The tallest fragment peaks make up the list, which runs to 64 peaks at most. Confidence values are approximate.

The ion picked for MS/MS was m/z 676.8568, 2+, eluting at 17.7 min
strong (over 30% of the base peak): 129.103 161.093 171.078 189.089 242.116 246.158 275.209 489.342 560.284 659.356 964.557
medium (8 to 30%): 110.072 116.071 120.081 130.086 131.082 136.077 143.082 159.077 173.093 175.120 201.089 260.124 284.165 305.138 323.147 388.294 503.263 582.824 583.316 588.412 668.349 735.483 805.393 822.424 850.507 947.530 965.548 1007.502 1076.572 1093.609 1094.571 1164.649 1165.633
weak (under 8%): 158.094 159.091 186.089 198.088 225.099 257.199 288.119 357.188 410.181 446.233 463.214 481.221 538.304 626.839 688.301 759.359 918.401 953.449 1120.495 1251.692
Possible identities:
1. TSAENDFVTIKK - 99%
Modified residues: none
Elemental formula: C59H97N15O21
Theoretical neutral mass: 1351.6983 Da
Precursor error: +0.5 ppm
Bond coverage: 9 of 11
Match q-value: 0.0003
Source protein: Keratin, type II cytoskeletal 2 epidermal (Krt2, Q3TTY5)
Organism: Mus musculus
Observed mass: 1351.699 Da
Stretches of unproven order: T1-S2
Ion assignments: 171.08 -> b2-H2O, 242.12 -> b3-H2O, 129.10 -> y1-H2O, 161.09 -> a2, 189.09 -> b2, 489.34 -> y4, 964.56 -> y8, 275.21 -> y2, 1093.61 -> y9, 735.48 -> y6, 1164.65 -> y10, 582.82 -> y10 2+, 850.51 -> y7, 388.29 -> y3, 120.08 -> F immonium, 1076.57 -> y9-NH3, 130.09 -> y1-NH3, 260.12 -> b3, 588.41 -> y5, 668.35 -> precursor-NH3 2+, 947.53 -> y8-NH3, 257.20 -> y2-H2O, 538.30 -> y9-H2O 2+, 288.12 -> int. SAE

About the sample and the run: Derived from Mus musculus. Enzyme: trypsin. The fragmentation method was HCD, and the measurements were made on Orbitrap Fusion Lumos.